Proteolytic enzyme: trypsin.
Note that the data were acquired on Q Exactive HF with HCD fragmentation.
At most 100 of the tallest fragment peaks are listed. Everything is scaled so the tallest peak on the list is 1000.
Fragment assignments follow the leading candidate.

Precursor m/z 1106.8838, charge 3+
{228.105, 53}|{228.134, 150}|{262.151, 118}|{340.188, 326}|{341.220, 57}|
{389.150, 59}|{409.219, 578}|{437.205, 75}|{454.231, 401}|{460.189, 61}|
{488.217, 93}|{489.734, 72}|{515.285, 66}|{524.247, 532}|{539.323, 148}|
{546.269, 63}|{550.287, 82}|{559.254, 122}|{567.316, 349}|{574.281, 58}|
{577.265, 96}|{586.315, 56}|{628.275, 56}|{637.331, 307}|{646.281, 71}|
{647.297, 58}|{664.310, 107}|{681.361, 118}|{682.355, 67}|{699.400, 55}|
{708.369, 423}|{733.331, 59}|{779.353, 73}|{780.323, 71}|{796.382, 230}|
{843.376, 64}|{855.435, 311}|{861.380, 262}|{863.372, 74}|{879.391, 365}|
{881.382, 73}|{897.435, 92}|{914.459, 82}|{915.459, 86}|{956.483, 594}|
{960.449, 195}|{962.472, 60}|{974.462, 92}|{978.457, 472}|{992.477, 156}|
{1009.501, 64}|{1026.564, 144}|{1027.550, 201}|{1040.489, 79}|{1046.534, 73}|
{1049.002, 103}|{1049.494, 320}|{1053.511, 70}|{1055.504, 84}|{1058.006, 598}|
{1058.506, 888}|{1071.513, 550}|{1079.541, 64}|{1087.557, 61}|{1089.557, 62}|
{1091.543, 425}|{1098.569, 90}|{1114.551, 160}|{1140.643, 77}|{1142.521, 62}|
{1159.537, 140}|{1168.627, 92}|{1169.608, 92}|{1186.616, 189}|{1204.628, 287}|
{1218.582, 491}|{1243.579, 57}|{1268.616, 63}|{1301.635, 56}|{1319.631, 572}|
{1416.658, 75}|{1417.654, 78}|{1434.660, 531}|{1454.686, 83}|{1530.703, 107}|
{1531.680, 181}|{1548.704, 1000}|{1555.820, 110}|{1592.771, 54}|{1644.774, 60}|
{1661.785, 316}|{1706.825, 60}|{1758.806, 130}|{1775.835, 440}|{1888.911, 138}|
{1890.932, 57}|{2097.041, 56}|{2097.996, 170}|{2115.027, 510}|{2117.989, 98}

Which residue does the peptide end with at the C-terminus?
Arginine (R)

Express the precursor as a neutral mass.
Mass (neutral) 3317.630 Da, computed as (m/z − 1.00728) × 3.

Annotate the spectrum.
y2 = 262.151 | y3 = 409.219 | y4 = 524.247 | y5 = 637.331 | y6 = 708.369 | y7 = 855.435 | y8 = 956.483 | y9 = 1071.513 | y10 = 1218.582 | y11 = 1319.631 | y12 = 1434.660 | y13 = 1548.704 | y14 = 1661.785 | y15 = 1775.835 | y16 = 1888.911 | y18^2 = 1058.006 | y19^2 = 1114.551 | b6 = 577.265 | b9 = 879.391 | b10 = 978.457 | b11 = 1091.543 | b12 = 1204.628 | y9-H2O = 1053.511 | y12-H2O = 1416.658 | y13-H2O = 1530.703 | y13-NH3 = 1531.680 | y15-NH3 = 1758.806 | y18-NH3 = 2097.996 | y18-H2O^2 = 1049.002 | y18-NH3^2 = 1049.494 | b5-H2O = 488.217 | b6-H2O = 559.254 | b9-H2O = 861.380 | b10-CH4SO = 914.459 | b10-H2O = 960.449 | b11-CH4SO = 1027.550 | b12-H2O = 1186.616 | internal-QV = 228.134 | internal-IPE = 340.188 | internal-QVL = 341.220 | internal-PEIN = 454.231 | internal-PEINL = 567.316 | internal-PEINLN = 681.361 | b10-CH4SO+i = 915.459 | y18^2+i = 1058.506 | y12-H2O+i = 1417.654

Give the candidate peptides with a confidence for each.
1. VSM[Oxidation]ATASSQVLIPEINLNDTFDTFALDFSR, 99%

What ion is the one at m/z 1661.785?
At m/z 1661.785: y14, corresponding to the last 14 residues (LNDTFDTFALDFSR), charge 1+.

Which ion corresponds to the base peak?
m/z 1548.704 is identified as y13, representing the last 13 residues (NDTFDTFALDFSR), charge 1+.

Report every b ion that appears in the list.
b6, b9, b10, b11 and b12.